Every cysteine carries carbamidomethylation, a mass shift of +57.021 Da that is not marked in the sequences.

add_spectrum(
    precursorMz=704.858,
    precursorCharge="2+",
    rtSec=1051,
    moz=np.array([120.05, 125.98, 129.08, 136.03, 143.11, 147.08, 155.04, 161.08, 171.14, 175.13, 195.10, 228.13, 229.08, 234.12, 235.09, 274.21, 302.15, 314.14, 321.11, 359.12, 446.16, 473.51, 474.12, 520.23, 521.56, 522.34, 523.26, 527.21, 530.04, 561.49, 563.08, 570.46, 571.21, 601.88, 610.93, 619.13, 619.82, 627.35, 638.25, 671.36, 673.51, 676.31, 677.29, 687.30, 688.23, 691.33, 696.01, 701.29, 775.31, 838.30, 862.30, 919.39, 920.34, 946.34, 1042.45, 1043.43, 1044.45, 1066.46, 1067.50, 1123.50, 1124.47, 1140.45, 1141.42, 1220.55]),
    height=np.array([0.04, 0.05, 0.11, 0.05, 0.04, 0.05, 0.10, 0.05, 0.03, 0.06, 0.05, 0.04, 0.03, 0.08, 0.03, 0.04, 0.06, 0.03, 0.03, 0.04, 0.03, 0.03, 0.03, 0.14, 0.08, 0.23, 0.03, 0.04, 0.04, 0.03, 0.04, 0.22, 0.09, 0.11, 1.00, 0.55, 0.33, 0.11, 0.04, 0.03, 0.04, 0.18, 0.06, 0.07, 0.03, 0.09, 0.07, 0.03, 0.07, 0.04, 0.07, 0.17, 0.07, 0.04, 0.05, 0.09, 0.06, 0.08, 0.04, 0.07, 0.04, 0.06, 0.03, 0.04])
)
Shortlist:
- TSPGFGSVGVGAASSK	high, 99%
Mods: none
Calculated mass: 1407.6994 Da
Backbone bonds with an ion: 13 of 15
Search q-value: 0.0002
Assignments:
ion	m/z
y14²⁺	610.93
y7	619.13
y8	676.31
y11	919.39
y6	520.23
y1-H2O	129.08
y14-H2O²⁺	601.88
y12	1066.46
y2	234.12
y13	1123.50
y9	775.31
y11 iso1	920.34
y10	862.30
y8 iso1	677.29
y1	147.08
a2	161.08
y12 iso1	1067.50
y13 iso1	1124.47
immonium F	120.05
y14	1220.55
b11	946.34
y3	321.11
b2-H2O	171.14
y5-NH3	446.16

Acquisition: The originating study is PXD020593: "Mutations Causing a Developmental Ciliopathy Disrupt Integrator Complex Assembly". The study covers Drosophila melanogaster and Homo sapiens. Proteolytic enzyme: trypsin. Acquisition was done on Orbitrap Fusion. MS2 resolution: low (0.5 m/z tolerance).